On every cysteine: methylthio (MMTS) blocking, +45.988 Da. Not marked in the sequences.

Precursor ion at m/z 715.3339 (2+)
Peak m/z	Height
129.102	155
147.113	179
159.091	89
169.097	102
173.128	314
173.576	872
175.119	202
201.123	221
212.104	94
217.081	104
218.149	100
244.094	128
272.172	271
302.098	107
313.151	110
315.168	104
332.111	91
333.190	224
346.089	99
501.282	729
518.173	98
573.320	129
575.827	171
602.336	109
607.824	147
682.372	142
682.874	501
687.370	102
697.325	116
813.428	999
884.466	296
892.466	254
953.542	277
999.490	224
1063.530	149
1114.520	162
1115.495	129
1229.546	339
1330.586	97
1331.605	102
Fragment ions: 129.102 is y1-H2O+, 147.113 is y1+, 159.091 is imm. W, 169.097 is internal AP, 173.128 is a2+, 201.123 is b2+, 212.104 is internal PN, 217.081 is internal TD, 302.098 is internal DDA, 313.151 is internal PNT, 332.111 is internal TDD, 333.190 is y2+, 346.089 is internal DDD, 501.282 is y4+, 602.336 is y5+, 813.428 is y7+, 884.466 is y8+, 999.490 is y9+, 1114.520 is y10+, 1229.546 is y11+, 1330.586 is y12+
Likeliest peptide: VTDDDAPNTPAWK
Estimated confidence: 99%
Modifications: none
Elemental formula: C62H92N16O23
Intensity explained: 55%
Protein match: Cadherin-1 (Cdh1, P09803)
Location: 400-412
Protein's organism: Mus musculus
Observed mass: 1428.653 Da

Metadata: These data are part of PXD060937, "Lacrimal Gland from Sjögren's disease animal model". Sample organism: Mus musculus. Experimental condition: material: lacrimal gland; strain: NOR/LtJ (NOD-derived); health: Sjögren's disease model (dry eye); time: 38 weeks of age; extract: urea lysate, S-Trap tryptic digest. The peptides result from digestion with trypsin. Which instrument and fragmentation? Orbitrap Fusion ETD and HCD.